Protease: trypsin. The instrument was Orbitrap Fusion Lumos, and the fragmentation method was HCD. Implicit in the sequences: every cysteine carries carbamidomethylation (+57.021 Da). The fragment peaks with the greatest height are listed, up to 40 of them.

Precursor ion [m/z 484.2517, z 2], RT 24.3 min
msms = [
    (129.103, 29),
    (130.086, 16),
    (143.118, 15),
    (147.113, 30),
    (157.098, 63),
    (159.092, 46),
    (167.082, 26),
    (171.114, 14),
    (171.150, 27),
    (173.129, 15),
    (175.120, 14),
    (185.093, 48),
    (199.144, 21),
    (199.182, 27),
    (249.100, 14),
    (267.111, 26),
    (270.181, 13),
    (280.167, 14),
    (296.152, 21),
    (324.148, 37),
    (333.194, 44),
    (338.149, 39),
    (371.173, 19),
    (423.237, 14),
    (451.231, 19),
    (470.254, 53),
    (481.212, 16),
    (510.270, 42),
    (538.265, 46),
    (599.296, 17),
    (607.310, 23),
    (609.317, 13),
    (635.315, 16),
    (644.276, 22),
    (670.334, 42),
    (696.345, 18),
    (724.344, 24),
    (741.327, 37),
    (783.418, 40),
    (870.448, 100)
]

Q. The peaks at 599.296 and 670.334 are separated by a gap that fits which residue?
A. With a residue mass of 71.037, alanine (A) matches the gap of 71.038.

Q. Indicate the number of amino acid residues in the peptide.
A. The peptide has 8 residues.

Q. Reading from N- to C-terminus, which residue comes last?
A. Lysine, K.

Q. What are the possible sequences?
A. PSLAEHWK
Posterior probability: 0.99
Not ruled out: none found

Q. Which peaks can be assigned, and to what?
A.
y1+: 147.113
y2+: 333.194
y3+: 470.254
y4+: 599.296
y5+: 670.334
y6+: 783.418
y7+: 870.448
b2+: 185.093
b6+: 635.315
y1-H2O+: 129.103
y1-NH3+: 130.086
b2-H2O+: 167.082
b3-H2O+: 280.167
a2+: 157.098
a3+: 270.181
internal-EH-H2O: 249.100
internal-EH: 267.111
internal-HW-CO: 296.152
internal-HW: 324.148
internal-AEH: 338.149
internal-LAEH: 451.231
immonium W: 159.092